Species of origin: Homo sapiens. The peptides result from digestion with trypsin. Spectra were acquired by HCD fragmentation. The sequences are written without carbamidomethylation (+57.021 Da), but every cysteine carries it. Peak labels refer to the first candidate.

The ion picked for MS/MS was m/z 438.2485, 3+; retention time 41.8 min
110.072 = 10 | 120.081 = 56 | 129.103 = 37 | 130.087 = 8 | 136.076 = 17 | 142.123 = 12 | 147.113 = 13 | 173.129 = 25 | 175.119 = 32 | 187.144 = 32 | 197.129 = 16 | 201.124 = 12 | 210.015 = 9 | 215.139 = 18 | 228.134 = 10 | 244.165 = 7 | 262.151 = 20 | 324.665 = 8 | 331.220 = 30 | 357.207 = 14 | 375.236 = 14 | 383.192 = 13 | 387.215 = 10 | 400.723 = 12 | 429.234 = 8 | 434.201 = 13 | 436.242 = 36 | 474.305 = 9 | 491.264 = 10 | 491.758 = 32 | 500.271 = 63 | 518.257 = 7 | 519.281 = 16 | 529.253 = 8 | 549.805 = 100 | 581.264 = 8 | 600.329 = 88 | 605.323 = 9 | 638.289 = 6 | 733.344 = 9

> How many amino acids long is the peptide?
Number of residues: 12.

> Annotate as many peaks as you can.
[(175.12, "y(1) +R"), (331.22, "y(2) +R"), (357.21, "y(6)++"), (400.72, "y(7)++ +S"), (436.24, "y(8)++ +A"), (500.27, "y(9)++ +Q"), (549.81, "y(10)++ +V"), (215.14, "b(2) +IT"), (491.26, "y(9)-H2O++"), (491.76, "y(9)-NH3++"), (197.13, "b(2)-H2O"), (187.14, "a(2)"), (173.13, "internal-TV-CO"), (201.12, "internal-TV"), (228.13, "internal-VQ"), (383.19, "internal-PGLD")]

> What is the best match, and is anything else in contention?
ITVQASPGLDRR
Confidence: confident, 99%
Runners-up: none found

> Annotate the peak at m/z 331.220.
What appears at m/z 331.220 is y(2), namely the last 2 residues (RR), charge 1+.

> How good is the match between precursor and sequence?
We calculate m/z 438.2492, so the error is -1.7 ppm.

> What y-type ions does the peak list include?
y1, y2, y6, y7, y8, y9 and y10.